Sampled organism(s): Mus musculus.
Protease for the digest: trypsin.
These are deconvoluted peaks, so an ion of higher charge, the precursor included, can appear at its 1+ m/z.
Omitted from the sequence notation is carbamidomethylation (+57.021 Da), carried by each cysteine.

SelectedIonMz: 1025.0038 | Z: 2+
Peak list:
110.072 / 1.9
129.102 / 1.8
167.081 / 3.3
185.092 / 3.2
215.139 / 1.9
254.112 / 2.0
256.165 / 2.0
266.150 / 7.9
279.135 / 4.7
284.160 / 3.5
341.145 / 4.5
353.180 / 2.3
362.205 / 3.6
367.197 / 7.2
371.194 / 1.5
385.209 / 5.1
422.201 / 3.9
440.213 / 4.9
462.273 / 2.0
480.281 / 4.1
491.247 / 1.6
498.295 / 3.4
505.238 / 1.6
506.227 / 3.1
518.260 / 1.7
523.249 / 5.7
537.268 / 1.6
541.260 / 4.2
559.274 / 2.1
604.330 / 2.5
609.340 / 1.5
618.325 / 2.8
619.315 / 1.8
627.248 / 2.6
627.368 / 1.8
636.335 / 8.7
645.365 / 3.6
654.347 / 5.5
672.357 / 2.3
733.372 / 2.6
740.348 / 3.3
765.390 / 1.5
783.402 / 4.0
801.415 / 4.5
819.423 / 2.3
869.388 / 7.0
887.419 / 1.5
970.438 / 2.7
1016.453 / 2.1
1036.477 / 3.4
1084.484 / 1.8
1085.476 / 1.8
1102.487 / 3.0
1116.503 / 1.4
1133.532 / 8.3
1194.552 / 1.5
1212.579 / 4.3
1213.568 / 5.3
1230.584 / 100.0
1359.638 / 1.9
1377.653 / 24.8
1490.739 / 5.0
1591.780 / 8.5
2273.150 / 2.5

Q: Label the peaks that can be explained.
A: [(362.205, "y3 +TNK"), (491.247, "y4 +E"), (604.330, "y5 +L"), (733.372, "y6 +E"), (1036.477, "y9 +SSE"), (1133.532, "y10 +P"), (1230.584, "y11 +P"), (1377.653, "y12 +F"), (1490.739, "y13 +L"), (1591.780, "y14 +T"), (559.274, "b6"), (672.357, "b7 +L"), (819.423, "b8 +F"), (129.102, "y1-H2O"), (1116.503, "y10-NH3"), (1212.579, "y11-H2O"), (1213.568, "y11-NH3"), (1359.638, "y12-H2O"), (254.112, "b3-H2O"), (341.145, "b4-H2O"), (440.213, "b5-H2O"), (541.260, "b6-H2O"), (654.347, "b7-H2O"), (801.415, "b8-H2O"), (167.081, "SP-H2O internal"), (185.092, "SP internal"), (215.139, "TL internal"), (266.150, "PSV-H2O internal"), (284.160, "PSV internal"), (371.194, "SPSV internal"), (385.209, "PSVT internal"), (498.295, "PSVTL internal"), (645.365, "PSVTLF internal")]

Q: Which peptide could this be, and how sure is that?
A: SSPSVTLFPPSSEELETNK
Conf.: firm, 98%

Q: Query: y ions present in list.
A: y3, y4, y5, y6, y9, y10, y11, y12, y13 and y14.

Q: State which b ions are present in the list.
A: b6, b7 and b8.

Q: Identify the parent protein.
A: Ig lambda-1 chain C region (P01843), residues 4 to 22; it is shared, with other genes numbering 4.

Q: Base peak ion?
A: The m/z 1230.584 peak is y11, meaning the last 11 residues (PPSSEELETNK), charge 1+.